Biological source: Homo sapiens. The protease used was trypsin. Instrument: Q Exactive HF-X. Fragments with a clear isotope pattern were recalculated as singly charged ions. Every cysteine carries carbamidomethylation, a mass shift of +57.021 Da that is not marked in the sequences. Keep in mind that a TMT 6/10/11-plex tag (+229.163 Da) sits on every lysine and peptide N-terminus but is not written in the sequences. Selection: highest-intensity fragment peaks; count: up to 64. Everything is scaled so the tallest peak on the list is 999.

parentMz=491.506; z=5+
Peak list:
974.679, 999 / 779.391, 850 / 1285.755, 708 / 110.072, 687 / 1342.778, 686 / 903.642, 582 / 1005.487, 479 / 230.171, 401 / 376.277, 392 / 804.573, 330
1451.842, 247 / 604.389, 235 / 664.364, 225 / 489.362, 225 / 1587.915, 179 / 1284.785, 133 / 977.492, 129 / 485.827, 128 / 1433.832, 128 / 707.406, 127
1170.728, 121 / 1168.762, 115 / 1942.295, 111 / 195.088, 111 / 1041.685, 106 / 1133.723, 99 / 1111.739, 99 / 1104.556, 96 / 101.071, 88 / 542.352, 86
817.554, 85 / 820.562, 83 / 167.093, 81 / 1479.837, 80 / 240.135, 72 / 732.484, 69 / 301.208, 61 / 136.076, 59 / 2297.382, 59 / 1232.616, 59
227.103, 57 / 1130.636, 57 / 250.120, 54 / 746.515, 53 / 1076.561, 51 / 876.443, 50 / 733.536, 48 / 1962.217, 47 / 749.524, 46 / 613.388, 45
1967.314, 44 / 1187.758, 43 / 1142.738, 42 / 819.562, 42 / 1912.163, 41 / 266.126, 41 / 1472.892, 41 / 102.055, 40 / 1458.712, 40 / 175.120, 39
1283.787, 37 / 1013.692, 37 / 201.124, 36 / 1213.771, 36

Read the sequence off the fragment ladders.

Converting the precursor at m/z 491.506 (5+) to neutral mass gives 2452.494 Da.

Starting from water plus a proton (19.018), the y series reads from the C-terminus:
y1 376.277: +357.259 = K(+229.16)
y2 733.536: +357.259 = K(+229.16)
y3 804.573: +71.037 = A
y4 903.642: +99.069 = V
y5 974.679: +71.037 = A
y6 1111.739: +137.060 = H
y7 1168.762: +57.023 = G
y8 1283.787: +115.025 = D
y(n) 1912.163: +628.376 = an unresolved gap
From the last y ion to the whole peptide (MH+): 541.34 = an unresolved gap

b ions: N-terminus first, starting mass one proton (1.007):
b1 301.208: +300.201 = A with the terminal +229.16
b3 542.352: +241.144 = a gap consistent with L/I + Q
b4 613.388: +71.036 = A
b6 1041.685: +428.297 = a gap consistent with A + K(+229.16)
b7 1170.728: +129.043 = E
b8 1285.755: +115.027 = D
b9 1342.778: +57.023 = G
b10 1479.837: +137.059 = H

The steps fix A[241.144 Da]A[428.297 Da]EDGHAVAKK, where a mass stands for residues that they leave open.

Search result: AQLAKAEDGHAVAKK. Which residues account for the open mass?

Gap 241.144 -> QL (241.143)
Gap 428.297 -> K[+229.1629]A (428.295)
Calculated mass 2452.494 Da; observed 2452.494 Da.

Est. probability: 0.99
Assigned peaks: 376.28 -> y1 +K | 733.54 -> y2 +K | 804.57 -> y3 +A | 903.64 -> y4 +V | 974.68 -> y5 +A | 1111.74 -> y6 +H | 1168.76 -> y7 +G | 1283.79 -> y8 +D | 1912.16 -> y12 | 301.21 -> b1 +A | 542.35 -> b3 +QL | 613.39 -> b4 +A | 485.83 -> b5^2+ +K | 1041.69 -> b6 +A | 1170.73 -> b7 +E | 1285.76 -> b8 +D | 1342.78 -> b9 +G | 1479.84 -> b10 +H | 1013.69 -> a6 | 1142.74 -> a7 | 1451.84 -> a10 | 167.09 -> GH-CO internal | 195.09 -> GH internal | 266.13 -> GHA internal | 101.07 -> imm. Q | 102.06 -> imm. E | 110.07 -> imm. H | 230.17 -> tag ion